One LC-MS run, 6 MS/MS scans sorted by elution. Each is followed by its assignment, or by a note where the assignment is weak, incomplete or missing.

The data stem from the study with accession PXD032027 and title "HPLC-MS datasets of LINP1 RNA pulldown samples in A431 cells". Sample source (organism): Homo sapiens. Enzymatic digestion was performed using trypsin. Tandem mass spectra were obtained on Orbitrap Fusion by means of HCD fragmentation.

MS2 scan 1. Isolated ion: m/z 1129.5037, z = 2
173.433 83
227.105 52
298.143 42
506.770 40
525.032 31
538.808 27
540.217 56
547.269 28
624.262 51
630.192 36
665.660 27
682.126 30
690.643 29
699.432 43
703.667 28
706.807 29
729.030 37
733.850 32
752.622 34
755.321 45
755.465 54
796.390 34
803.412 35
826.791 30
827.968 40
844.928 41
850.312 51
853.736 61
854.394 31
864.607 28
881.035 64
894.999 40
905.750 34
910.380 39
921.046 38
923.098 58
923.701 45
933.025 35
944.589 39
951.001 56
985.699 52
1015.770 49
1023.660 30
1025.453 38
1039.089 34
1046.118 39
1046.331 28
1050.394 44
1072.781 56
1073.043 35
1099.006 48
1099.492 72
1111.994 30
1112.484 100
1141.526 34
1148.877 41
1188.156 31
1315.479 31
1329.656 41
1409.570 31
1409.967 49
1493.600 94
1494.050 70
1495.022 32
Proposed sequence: unassigned

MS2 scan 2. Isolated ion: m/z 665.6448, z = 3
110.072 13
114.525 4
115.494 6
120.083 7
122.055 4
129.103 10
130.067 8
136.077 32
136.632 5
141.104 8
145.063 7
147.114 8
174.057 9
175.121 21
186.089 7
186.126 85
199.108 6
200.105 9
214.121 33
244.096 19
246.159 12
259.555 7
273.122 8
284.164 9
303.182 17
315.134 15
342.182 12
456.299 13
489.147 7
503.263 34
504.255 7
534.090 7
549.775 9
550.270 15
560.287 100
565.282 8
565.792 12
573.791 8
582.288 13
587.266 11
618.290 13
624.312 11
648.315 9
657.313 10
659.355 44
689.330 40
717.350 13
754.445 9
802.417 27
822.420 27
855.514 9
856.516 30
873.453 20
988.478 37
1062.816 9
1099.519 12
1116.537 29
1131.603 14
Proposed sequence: unassigned

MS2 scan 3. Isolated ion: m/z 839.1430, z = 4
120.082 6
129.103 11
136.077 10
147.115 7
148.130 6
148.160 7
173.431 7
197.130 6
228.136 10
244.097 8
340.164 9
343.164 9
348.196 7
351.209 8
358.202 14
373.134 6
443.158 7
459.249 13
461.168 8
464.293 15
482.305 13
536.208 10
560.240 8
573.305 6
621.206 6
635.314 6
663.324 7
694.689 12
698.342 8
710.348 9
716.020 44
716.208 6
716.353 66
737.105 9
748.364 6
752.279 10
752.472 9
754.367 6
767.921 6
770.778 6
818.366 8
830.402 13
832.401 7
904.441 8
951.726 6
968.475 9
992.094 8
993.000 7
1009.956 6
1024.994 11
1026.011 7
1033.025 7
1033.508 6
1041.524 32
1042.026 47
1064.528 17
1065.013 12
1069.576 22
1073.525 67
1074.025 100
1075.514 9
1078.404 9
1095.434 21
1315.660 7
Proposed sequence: SGNSDVYENEIPGGQYTNLHFQAHSM[+15.9949]GLGSK
ID confidence: 0.60
Marked peaks: 147.115 y1 | 832.401 y8 | 1024.994 y19 2+ | 1073.525 y20 2+ | 716.020 y20 3+ | 461.168 b5 | 560.240 b6 | 1095.434 b10 | 129.103 y1-H2O | 993.000 y19-CH4SO 2+ | 1041.524 y20-CH4SO 2+ | 1064.528 y20-H2O 2+ | 1065.013 y20-NH3 2+ | 443.158 b5-H2O | 1078.404 b10-NH3 | 228.136 int. GLG | 340.164 int. PGGQ | 536.208 int. YENE | 120.082 Imm-F | 136.077 Imm-Y | 716.353 y20 3+ isotope | 1042.026 y20-CH4SO 2+ isotope | 1074.025 y20 2+ isotope

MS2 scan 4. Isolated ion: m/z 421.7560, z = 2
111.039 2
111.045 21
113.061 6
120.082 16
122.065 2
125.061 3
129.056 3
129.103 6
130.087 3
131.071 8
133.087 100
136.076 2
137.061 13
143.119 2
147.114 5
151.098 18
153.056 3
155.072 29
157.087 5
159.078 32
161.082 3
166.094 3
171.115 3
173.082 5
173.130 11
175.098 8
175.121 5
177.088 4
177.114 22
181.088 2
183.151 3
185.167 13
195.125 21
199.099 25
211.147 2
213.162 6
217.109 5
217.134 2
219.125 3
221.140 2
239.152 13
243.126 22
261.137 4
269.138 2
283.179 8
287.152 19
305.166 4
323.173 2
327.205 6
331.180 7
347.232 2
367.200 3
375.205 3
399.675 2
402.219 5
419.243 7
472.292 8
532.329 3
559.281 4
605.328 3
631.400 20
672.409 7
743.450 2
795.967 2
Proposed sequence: not identified

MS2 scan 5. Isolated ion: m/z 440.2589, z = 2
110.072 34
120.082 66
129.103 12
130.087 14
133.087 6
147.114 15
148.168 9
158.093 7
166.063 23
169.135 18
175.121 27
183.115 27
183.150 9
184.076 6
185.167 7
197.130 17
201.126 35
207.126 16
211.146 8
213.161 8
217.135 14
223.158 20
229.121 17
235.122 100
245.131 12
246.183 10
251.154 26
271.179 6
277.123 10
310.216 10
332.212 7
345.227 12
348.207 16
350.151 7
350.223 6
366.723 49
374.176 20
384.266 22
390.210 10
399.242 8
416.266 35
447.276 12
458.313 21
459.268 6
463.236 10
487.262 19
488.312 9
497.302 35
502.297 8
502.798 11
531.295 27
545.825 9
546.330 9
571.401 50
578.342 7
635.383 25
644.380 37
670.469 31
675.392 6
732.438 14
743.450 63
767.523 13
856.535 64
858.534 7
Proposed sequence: FPFELVK
ID confidence: 0.65
Other possibilities: FPFEIVK, probability 0.20
Leucine and isoleucine cannot be told apart here.
Marked peaks (top candidate): 147.114 y1 | 246.183 y2 | 488.312 y4 | 635.383 y5 | 732.438 y6 | 366.723 y6 2+ | 245.131 b2 | 129.103 y1-H2O | 130.087 y1-NH3 | 217.135 a2 | 120.082 Imm-F
Likely interfering peptide: LDPHLVLDQLR (3+), giving 175.121 y1 | 229.121 b2 | 416.266 y3 | 463.236 b4 | 531.295 y4 | 644.380 y5 | 675.392 b6 | 743.450 y6 | 856.535 y7

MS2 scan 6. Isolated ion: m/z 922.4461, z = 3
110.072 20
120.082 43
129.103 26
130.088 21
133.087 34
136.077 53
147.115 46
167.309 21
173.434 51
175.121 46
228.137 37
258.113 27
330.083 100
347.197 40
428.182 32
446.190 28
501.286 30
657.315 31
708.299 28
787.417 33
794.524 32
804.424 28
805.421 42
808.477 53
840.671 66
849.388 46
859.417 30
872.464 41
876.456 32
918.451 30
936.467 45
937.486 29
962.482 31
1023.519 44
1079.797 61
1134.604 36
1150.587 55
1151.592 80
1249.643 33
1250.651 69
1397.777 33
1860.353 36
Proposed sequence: unknown